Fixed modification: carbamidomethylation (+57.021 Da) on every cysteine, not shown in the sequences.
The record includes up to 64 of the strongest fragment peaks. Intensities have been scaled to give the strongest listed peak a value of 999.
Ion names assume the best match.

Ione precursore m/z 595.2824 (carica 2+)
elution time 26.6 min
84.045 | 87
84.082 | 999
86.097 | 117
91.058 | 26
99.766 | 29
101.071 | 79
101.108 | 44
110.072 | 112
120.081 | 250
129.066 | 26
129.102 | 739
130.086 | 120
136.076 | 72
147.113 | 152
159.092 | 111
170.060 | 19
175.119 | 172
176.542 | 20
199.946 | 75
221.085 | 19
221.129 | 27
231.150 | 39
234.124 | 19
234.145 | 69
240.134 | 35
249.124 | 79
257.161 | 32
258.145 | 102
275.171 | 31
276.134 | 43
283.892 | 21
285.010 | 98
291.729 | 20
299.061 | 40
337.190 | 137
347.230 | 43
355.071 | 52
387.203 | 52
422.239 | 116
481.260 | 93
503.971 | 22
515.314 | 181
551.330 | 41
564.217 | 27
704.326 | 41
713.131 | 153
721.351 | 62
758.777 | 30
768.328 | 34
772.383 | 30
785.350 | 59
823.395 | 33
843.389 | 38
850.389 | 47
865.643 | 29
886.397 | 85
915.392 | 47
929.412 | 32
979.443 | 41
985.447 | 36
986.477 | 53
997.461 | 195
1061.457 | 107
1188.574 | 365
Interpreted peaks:
- 147.113: y1
- 275.171: y2
- 422.239: y3
- 785.350: y6
- 1061.457: y8
- 768.328: b6
- 915.392: b7
- 129.102: y1-18
- 130.086: y1-17
- 257.161: y2-18
- 258.145: y2-17
- 721.351: y6-64
- 850.389: y7-64
- 997.461: y8-64
- 387.203: b3-18
- 704.326: b6-64
- 101.108: a1
- 84.045: immonium E-18
- 84.082: immonium K-17
- 101.071: immonium Q
- 120.081: immonium F
Leading candidate: KFETM[Oxidation]DFQK [near certain, 99%]
Mods: oxidation on M5
Molecular formula: C53H80N12O17S
Theoretical neutral mass: 1188.5485 Da
Precursor error: +1.5 ppm
Intensity explained: 55%
Backbone bonds with an ion: 5 of 8
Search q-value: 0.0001
Protein match: dTMP kinase (C4PXA6)

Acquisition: Sample from Schistosoma mansoni. Recorded for this sample: material: esophageal fragment; time: adult, 45 days after mouse infection. The digesting enzyme was trypsin.